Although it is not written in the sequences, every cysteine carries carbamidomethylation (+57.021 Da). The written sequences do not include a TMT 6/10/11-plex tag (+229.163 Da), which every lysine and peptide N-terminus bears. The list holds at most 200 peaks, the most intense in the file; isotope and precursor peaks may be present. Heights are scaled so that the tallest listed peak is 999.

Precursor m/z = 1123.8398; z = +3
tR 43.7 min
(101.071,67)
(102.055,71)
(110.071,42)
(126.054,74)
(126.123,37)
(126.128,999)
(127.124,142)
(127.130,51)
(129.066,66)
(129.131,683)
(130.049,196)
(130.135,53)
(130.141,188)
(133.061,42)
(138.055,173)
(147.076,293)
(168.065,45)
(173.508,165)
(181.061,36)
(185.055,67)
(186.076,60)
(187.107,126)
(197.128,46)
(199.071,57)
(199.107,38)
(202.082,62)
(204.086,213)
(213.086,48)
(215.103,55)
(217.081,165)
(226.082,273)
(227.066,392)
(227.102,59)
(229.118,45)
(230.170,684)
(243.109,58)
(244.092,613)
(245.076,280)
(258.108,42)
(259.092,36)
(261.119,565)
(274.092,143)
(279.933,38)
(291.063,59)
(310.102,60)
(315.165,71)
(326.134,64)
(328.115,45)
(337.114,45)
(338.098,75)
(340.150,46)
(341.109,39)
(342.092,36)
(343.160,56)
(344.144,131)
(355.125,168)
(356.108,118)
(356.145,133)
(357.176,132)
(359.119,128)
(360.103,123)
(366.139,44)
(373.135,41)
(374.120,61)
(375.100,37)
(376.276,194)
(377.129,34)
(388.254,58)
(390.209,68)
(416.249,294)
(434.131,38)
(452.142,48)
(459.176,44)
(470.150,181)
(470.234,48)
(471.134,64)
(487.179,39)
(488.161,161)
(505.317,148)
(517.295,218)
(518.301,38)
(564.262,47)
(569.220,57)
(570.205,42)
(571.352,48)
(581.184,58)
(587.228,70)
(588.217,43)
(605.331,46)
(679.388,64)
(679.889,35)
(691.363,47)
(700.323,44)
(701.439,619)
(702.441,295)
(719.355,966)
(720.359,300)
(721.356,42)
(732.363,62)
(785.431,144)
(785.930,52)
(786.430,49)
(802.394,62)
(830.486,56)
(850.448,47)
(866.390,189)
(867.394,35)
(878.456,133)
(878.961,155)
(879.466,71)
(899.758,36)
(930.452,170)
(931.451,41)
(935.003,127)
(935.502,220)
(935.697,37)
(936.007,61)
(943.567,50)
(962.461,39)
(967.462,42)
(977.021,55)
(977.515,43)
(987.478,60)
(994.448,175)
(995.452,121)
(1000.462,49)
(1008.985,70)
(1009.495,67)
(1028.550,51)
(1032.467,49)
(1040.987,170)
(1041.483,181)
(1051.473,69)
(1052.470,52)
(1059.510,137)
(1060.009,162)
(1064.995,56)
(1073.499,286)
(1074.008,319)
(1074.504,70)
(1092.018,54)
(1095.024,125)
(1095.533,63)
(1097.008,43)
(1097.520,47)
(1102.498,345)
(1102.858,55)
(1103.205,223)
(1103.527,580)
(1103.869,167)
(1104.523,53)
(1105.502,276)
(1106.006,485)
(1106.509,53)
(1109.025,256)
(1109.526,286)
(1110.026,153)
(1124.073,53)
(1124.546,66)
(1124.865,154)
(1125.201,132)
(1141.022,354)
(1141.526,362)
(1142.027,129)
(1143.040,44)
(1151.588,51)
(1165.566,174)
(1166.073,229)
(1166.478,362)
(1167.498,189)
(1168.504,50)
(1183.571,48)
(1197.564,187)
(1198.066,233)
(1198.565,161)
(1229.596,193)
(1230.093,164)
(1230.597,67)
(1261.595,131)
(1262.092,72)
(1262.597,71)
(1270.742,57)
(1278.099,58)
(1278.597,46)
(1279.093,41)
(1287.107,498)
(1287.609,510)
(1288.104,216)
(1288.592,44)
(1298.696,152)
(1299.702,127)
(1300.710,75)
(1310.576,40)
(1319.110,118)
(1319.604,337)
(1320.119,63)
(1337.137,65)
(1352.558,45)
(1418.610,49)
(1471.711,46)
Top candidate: WTSDM[+15.9949]QGDGEEQNKEALQDVEDENQ, 99%
Mods: oxidation on M5 | Elemental formula: C132[13C]8H215N35[15N]2O57S | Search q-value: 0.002 | Protein's organism: Homo sapiens | Measured neutral mass: 3368.498 Da | Order not shown by the fragments: S3-D4, D8-E10, E11-K14, V20-E23
Labelled peaks:
ion	m/z
imm. Q	101.071
imm. E	102.055
reporter ion	126.123
reporter ion	126.128
reporter ion	127.124
reporter ion	127.130
y1-H2O	129.066
reporter ion	129.131
reporter ion	130.135
reporter ion	130.141
y1	147.076
tag ion	230.170
y2-H2O	243.109
y2-NH3	244.092
y2	261.119
internal-DVE-H2O	326.134
internal-DEN-H2O	341.109
internal-QDV	343.160
internal-DVE	344.144
internal-EDE-H2O	356.108
internal-LQD	357.176
internal-DEN	359.119
y3-NH3	373.135
internal-EDE	374.120
a1	388.254
b1	416.249
y4-H2O	487.179
y4-NH3	488.161
b2	517.295
b2 isotope	518.301
a4	691.363
b4	719.355
b4 isotope	720.359
b4 2nd isotope	721.356
b5-CH4SO	802.394
b5	866.390
b5 isotope	867.394
b6-CH4SO	930.452
b6-CH4SO isotope	931.451
b7-CH4SO	987.478
b6	994.448
b6 isotope	995.452
b14-NH3++	1032.467
b14++	1040.987
b14++ isotope	1041.483
b7	1051.473
b7 isotope	1052.470
y16-H2O++	1064.995
b8-CH4SO	1102.498
b15++	1105.502
b15++ isotope	1106.006
b15++ 2nd isotope	1106.509
b16++	1141.022
b16++ isotope	1141.526
b16++ 2nd isotope	1142.027
b17++	1197.564
b17++ isotope	1198.066
b17++ 2nd isotope	1198.565
b18++	1261.595
b18++ isotope	1262.092
b18++ 2nd isotope	1262.597
b19++	1319.110
b19++ isotope	1319.604
b10	1352.558

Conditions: Sample species: Homo sapiens. The sample: material: pituitary tumour tissue; clinical group: non-functioning pituitary tumour; extract: TiO2 phosphopeptide enrichment; tmt channels: non-invasive/non-recurrent (126), invasive (127, 129), recurrent (130); fraction: bRPLC fraction 10. The protease used was trypsin. Instrument: LTQ Orbitrap, HCD.